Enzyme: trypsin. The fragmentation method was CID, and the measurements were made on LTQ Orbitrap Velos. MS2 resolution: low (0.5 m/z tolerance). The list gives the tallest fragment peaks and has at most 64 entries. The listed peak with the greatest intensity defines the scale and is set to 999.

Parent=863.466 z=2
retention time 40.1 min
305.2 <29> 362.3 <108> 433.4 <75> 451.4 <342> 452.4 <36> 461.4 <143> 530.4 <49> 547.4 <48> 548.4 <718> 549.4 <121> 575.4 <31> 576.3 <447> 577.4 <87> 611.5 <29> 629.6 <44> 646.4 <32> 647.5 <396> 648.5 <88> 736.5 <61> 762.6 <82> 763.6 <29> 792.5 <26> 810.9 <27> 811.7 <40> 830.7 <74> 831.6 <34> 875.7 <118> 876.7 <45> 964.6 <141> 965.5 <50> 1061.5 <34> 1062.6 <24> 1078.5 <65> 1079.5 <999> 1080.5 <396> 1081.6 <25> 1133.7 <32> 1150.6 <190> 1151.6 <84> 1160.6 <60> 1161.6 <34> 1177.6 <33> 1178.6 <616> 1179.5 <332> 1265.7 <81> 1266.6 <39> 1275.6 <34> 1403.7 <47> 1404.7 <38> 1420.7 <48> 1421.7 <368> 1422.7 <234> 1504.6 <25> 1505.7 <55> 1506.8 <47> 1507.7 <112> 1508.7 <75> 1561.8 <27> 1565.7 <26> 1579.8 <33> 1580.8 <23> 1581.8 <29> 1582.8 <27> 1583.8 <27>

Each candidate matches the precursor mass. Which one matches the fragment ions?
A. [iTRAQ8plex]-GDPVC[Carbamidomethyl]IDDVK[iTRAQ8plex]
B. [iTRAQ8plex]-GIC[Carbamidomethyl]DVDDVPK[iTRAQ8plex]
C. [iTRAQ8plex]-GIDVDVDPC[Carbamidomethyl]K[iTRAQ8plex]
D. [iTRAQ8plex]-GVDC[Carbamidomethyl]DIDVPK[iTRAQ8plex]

D - [iTRAQ8plex]-GVDC[Carbamidomethyl]DIDVPK[iTRAQ8plex]. In terms of matched b and y ions, the counts are 5 for A, 9 for B, 5 for C and 16 for D.

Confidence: 99%
Peak identities:
451.4 → y1
647.5 → y3
762.6 → y4
875.7 → y5
1150.6 → y7
1265.7 → y8
362.3 → b1
461.4 → b2
576.3 → b3
736.5 → b4
964.6 → b6
1079.5 → b7
1178.6 → b8
1275.6 → b9
530.4 → y2-H2O
629.6 → y3-H2O
1133.7 → y7-NH3
1061.5 → b7-H2O
1160.6 → b8-H2O
548.4 → y2 or a3
452.4 → y1 isotope
577.4 → b3 isotope
648.5 → y3 isotope
763.6 → y4 isotope
876.7 → y5 isotope
965.5 → b6 isotope
1062.6 → b7-H2O isotope
1080.5 → b7 isotope
1151.6 → y7 isotope
1161.6 → b8-H2O isotope
1179.5 → b8 isotope
1266.6 → y8 isotope